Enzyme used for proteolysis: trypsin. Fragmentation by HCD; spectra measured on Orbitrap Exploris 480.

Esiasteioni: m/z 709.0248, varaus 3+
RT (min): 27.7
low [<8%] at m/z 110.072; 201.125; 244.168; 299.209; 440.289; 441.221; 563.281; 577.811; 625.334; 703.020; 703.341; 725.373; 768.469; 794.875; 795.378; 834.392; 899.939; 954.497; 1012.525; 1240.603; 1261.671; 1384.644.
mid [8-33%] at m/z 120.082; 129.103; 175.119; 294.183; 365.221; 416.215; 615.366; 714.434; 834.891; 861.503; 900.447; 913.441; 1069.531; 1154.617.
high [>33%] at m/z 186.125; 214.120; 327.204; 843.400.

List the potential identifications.
NVLLPGFGSGNGVGMANVHER (prob. 90%)

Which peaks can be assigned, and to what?
843.400 y17++; 327.204 b3; 214.120 b2; 186.125 a2; 913.441 y8; 834.891 y17-NH3++; 175.119 y1; 120.082 imm(F); 1069.531 y10; 441.221 y3; 795.378 y16++ isotope; 834.392 y17-H2O++; 299.209 a3; 1384.644 y14; 725.373 y6; 440.289 b4; 703.341 parent-NH3+++; 794.875 y16++; 703.020 parent-H2O+++; 110.072 imm(H); 899.939 y18++; 1240.603 y12

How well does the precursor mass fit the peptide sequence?
The calculated m/z equals 709.0251; accordingly, the error equals -0.4 ppm.